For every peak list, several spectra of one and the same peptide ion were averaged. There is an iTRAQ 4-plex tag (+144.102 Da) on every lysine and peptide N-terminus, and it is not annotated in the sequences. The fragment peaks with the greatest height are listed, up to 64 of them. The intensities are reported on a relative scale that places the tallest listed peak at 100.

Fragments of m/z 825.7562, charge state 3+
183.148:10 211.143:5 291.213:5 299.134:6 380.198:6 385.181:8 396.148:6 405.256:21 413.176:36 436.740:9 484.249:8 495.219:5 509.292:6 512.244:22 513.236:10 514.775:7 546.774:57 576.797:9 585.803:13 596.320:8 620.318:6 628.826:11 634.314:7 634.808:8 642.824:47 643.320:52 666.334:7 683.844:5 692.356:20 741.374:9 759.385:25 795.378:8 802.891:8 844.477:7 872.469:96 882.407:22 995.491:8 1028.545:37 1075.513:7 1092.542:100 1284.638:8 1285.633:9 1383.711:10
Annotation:
291.213  y1
405.256  y2
666.334  y4
795.378  y5
882.407  y6
995.491  y7
1092.542  y8
546.774  y8^2
509.292  b3
596.320  b4
759.385  b5
380.198  b5^2
872.469  b6
436.740  b6^2
585.803  b9^2
1284.638  b10
642.824  b10^2
1383.711  b11
692.356  b11^2
1028.545  y8-CH4SO
1075.513  y8-NH3
514.775  y8-CH4SO^2
741.374  b5-H2O
576.797  b9-H2O^2
634.314  b10-NH3^2
683.844  b11-NH3^2
844.477  a6
183.148  int. IP-CO
211.143  int. IP
299.134  int. PSN
413.176  int. PSNN
512.244  int. PSNNV
634.808  b10-NH3^2 isotope
643.320  b10^2 isotope
1285.633  b10 isotope
Putative IDs:
#1 LNHSYIPSNNVPLSEM(ox)NNK [very high]
Formula: C101[13C]6H171N29[15N]2O34S; Monoisotopic mass: 2474.2467 Da; Intensity explained: 92%; Bond coverage: 13 of 18; Stretches of unproven order: L1-H3, P7-N9, M16-N17

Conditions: This one is from Plasmodium falciparum. Fragmented by HCD.